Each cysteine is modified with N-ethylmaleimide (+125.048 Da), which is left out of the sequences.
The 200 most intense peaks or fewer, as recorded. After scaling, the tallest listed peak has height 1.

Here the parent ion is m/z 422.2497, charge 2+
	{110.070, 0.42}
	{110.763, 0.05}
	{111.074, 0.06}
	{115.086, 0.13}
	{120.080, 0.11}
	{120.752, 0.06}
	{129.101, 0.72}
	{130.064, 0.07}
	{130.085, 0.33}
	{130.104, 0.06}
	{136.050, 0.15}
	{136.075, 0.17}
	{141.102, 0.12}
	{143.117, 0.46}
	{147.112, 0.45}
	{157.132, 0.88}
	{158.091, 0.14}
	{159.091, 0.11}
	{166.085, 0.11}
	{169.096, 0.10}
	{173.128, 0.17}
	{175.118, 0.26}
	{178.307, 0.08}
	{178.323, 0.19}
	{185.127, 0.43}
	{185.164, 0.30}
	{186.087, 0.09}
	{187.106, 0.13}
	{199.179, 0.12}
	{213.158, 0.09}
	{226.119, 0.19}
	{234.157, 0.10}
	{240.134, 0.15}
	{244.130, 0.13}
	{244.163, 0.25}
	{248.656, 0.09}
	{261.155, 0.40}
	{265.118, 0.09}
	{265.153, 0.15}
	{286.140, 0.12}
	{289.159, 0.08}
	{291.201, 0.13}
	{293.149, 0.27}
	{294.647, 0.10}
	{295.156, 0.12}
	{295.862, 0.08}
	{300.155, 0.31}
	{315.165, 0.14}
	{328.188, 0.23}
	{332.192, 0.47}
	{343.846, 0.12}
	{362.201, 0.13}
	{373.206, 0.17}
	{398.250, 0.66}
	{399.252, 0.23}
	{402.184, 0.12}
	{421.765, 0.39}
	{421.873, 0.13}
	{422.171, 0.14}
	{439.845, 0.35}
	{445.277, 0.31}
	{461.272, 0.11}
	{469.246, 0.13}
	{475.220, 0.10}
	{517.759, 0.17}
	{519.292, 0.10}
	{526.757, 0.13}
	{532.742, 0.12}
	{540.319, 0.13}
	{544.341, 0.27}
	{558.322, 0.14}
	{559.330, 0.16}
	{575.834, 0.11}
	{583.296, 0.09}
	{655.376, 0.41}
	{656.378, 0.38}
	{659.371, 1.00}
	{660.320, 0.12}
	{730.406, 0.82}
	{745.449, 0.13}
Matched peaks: y1 +K 147.112 | y2 +N 261.155 | y3 +A 332.192 | y4 +I 445.277 | y5 +V 544.341 | y6 +D 659.371 | y7 +A 730.406 | b2 +LA 185.127 | b3 +D 300.155 | y1-H2O 129.101 | y1-NH3 130.085 | y2-NH3 244.130 | y3-NH3 315.165 | a2 157.132 | ADV internal 286.140 | DVI internal 328.188 | y1-H2O isotope 130.104
Best hit: LADVIANK - 99%
Modifications: none
Monoisotopic mass: 842.4862 Da
Share of listed intensity explained: 40%

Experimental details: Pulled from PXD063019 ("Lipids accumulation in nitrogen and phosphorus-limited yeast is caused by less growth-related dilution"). The study's record names Yarrowia lipolytica and Rhodotorula toruloides. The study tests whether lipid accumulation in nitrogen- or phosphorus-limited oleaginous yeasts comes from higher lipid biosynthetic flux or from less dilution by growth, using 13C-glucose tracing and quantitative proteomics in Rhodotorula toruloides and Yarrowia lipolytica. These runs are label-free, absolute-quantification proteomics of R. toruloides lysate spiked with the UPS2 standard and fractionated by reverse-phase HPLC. Sample details: strain: IFO0880; material: cells; method: label-free data-dependent acquisition, Orbitrap Fusion Lumos. Digested with trypsin. Ion dissociation was performed by HCD.